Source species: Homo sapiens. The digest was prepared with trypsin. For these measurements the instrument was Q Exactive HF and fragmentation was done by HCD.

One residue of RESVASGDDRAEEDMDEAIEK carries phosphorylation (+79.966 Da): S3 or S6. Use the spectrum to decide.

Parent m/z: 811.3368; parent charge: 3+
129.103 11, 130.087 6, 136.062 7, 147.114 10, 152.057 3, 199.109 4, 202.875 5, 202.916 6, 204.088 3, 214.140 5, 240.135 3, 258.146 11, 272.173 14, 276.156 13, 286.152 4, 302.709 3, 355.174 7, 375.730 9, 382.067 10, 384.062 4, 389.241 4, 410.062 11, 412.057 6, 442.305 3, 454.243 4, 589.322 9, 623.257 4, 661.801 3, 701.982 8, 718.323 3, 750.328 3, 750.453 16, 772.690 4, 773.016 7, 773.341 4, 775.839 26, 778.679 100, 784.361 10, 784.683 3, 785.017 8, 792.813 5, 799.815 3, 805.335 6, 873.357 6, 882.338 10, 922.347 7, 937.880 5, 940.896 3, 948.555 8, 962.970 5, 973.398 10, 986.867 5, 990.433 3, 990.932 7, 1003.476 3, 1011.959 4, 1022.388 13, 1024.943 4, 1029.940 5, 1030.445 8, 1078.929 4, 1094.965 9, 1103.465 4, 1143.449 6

Looking at b5+ at 623.257, y17++ at 940.896 and y18++ at 990.433, the match is with S3, not with S6. Site: S3. Peptide: RES(ph)VASGDDRAEEDMDEAIEK.

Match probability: 0.99
Assigned peaks:
| m/z | ion |
|---|---|
| 147.114 | y1+ +K |
| 276.156 | y2+ +E |
| 389.241 | y3+ +I |
| 589.322 | y5+ +EA |
| 718.323 | y12++ |
| 775.839 | y13++ +D |
| 940.896 | y17++ |
| 990.433 | y18++ +V |
| 286.152 | b2+ +RE |
| 623.257 | b5+ +S(ph)VA |
| 882.338 | b8+ +SGD |
| 922.347 | b16++ |
| 986.867 | b17++ +E |
| 1022.388 | b18++ +A |
| 1078.929 | b19++ +I |
| 1143.449 | b20++ +E |
| 129.103 | y1-H2O+ |
| 130.087 | y1-NH3+ |
| 258.146 | y2-H2O+ |
| 1024.943 | y19-H3PO4++ |
| 355.174 | b3-H3PO4+ |
| 454.243 | b4-H3PO4+ |
| 784.361 | b8-H3PO4+ |
| 750.328 | b14-H3PO4++ |
| 873.357 | b16-H3PO4++ |
| 937.880 | b17-H3PO4++ |
| 973.398 | b18-H3PO4++ |
| 1029.940 | b19-H3PO4++ |
| 778.679 | p-H3PO4+++ |
| 805.335 | p-H2O+++ |
| 990.932 | y18++ 13C |
| 1030.445 | b19-H3PO4++ 13C |